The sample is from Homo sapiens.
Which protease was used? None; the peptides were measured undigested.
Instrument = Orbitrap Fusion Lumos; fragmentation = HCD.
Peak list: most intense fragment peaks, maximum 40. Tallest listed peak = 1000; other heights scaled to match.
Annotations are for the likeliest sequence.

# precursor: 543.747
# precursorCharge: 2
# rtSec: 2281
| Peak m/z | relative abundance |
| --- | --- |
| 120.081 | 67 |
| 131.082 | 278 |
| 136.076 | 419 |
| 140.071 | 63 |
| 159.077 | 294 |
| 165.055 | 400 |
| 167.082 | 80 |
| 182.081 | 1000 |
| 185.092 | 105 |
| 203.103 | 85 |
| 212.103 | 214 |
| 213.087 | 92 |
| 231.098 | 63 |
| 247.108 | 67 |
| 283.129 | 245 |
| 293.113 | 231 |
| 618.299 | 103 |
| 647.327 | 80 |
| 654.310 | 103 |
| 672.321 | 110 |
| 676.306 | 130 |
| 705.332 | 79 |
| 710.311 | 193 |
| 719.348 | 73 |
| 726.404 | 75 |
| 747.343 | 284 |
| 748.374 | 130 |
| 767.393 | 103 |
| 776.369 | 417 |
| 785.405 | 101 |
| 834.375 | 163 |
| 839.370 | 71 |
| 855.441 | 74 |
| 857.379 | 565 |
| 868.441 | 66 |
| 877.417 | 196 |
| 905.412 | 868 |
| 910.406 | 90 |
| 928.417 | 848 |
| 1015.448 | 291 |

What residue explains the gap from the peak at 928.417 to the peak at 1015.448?
Gap 87.031: serine (S), residue mass 87.032.

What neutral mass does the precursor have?
By the relation M = (m/z − 1.00728) × 2, M is 1085.479 Da.

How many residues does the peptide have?
The peptide is 9 residues long.

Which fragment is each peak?
m/z 182.081: y1 +Y
m/z 710.311: y5
m/z 857.379: y6 +F
m/z 928.417: y7 +A
m/z 1015.448: y8 +S
m/z 159.077: b2 +AS
m/z 647.327: b6
m/z 776.369: b7 +E
m/z 905.412: b8 +E
m/z 293.113: y2-H2O
m/z 839.370: y6-H2O
m/z 910.406: y7-H2O
m/z 212.103: b3-H2O
m/z 131.082: a2
m/z 748.374: a7
m/z 877.417: a8
m/z 120.081: imm(F)
m/z 136.076: imm(Y)

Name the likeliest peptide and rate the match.
ASAFRNEEY (very high)